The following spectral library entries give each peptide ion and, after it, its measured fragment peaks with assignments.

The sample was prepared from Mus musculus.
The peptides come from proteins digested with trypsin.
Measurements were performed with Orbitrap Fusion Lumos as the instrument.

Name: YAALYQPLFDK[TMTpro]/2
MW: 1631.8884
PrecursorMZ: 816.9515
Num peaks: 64
110.071 10
120.080 18 imm F
136.075 76 imm Y
157.133 10 internal-AL-CO
159.091 5
175.119 11
181.097 13
183.149 13 internal-PL-CO
185.128 7 internal-AL
207.112 33 a2
211.144 15 internal-PL
212.103 7
230.170 25
232.176 5
233.164 5
235.107 100 b2
244.092 5
249.159 16 internal-LY-CO
256.165 11 internal-AAL
261.123 8
277.154 9 internal-LY
292.129 27 internal-YQ
303.170 6
305.214 38 tag ion
306.144 87 b3
323.224 12
327.133 10
346.139 11
363.166 7
374.206 9
376.251 8
388.288 22
391.233 16 a4
398.170 13
417.176 7
418.298 14
419.228 10 b4
424.186 12
433.273 17
451.319 82 y1
469.208 5
517.304 5 y6-H2O++
531.382 17
532.342 11
537.270 5
566.346 33 y2
595.372 11
596.336 10
644.466 18
647.440 10
694.388 6
695.403 12 y3-H2O
705.409 7
713.414 39 y3
732.421 6
772.524 10
808.488 12 y4-H2O
812.408 9
826.497 14 y4
923.549 65 y5
941.469 9
1033.594 8 y6-H2O
1034.581 13 y6-NH3
1196.534 6
Posterior probability: 0.99